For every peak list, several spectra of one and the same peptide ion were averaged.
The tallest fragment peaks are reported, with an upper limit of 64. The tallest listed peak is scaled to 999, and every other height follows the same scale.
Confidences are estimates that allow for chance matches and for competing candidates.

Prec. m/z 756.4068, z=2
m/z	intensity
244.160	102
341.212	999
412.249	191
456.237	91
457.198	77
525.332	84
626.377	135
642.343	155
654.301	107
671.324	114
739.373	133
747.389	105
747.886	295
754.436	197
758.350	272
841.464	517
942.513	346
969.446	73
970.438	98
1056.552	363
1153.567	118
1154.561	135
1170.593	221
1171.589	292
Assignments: 244.160 y2 +PK; 341.212 y3 +P; 412.249 y4 +A; 525.332 y5 +L; 626.377 y6 +T; 754.436 y7 +Q; 841.464 y8 +S; 942.513 y9 +T; 1056.552 y10 +N; 1170.593 y11 +N; 642.343 y12(2+) +L; 456.237 b4; 671.324 b6 +NT; 758.350 b7 +S; 654.301 b6-17; 969.446 b9-18; 970.438 b9-17; 1153.567 b11-18; 1154.561 b11-17; 747.389 prec-18(2+); 747.886 prec-17(2+); 457.198 internal DLNN; 1171.589 y11 iso1
Candidate: IDLNNTSQTLAPPK
Estimated probability: 99%
Mods: none; Calculated mass: 1510.7991 Da; Matched intensity: 97%; Bonds covered: 11 of 13; Residues whose order the peaks leave open: I1-D2, P13-K14

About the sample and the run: Organism(s): Zea mays. The method of fragmentation was CID.